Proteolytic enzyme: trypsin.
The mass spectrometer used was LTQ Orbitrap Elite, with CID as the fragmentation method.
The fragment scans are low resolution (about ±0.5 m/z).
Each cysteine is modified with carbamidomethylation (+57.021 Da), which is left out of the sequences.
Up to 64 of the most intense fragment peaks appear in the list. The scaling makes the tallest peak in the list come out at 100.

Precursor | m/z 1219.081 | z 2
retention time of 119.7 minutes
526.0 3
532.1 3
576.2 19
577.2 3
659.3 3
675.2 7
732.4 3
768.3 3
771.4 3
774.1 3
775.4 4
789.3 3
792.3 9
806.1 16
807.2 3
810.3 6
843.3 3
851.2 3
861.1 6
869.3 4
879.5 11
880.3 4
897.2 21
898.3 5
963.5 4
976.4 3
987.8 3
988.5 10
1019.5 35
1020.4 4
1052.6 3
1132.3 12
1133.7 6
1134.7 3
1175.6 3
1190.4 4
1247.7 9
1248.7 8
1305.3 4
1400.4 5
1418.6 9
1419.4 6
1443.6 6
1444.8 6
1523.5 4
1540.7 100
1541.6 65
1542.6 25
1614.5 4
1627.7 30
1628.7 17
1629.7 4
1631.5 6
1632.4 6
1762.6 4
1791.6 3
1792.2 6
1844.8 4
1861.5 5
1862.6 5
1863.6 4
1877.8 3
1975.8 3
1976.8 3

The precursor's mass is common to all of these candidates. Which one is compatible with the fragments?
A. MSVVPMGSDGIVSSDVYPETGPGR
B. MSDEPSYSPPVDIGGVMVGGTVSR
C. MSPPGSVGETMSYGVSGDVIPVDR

The peptide is MSDEPSYSPPVDIGGVMVGGTVSR (B). The number of matched b and y ions is 2 for A, 21 for B and 0 for C.

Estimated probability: 0.99
Matched peaks: 576.2 [y6]; 675.2 [y7]; 806.1 [y8]; 1019.5 [y11]; 1132.3 [y12]; 1247.7 [y13]; 1443.6 [y15]; 1540.7 [y16]; 1627.7 [y17]; 1877.8 [y19]; 1052.6 [y21^2]; 810.3 [b7]; 897.2 [b8]; 1190.4 [b11]; 1305.3 [b12]; 1418.6 [b13]; 1631.5 [b16]; 1762.6 [b17]; 1975.8 [b20]; 789.3 [y8-17]; 792.3 [b7-18]; 879.5 [b8-18]; 1400.4 [b13-18]; 532.1 [a5]; 869.3 [a8]; 577.2 [y6 M+1]; 807.2 [y8 M+1]; 880.3 [b8-18 M+1]; 898.3 [b8 M+1]; 1020.4 [y11 M+1]; 1248.7 [y13 M+1]; 1419.4 [b13 M+1]; 1444.8 [y15 M+1]; 1541.6 [y16 M+1]; 1628.7 [y17 M+1]; 1632.4 [b16 M+1]; 1976.8 [b20 M+1]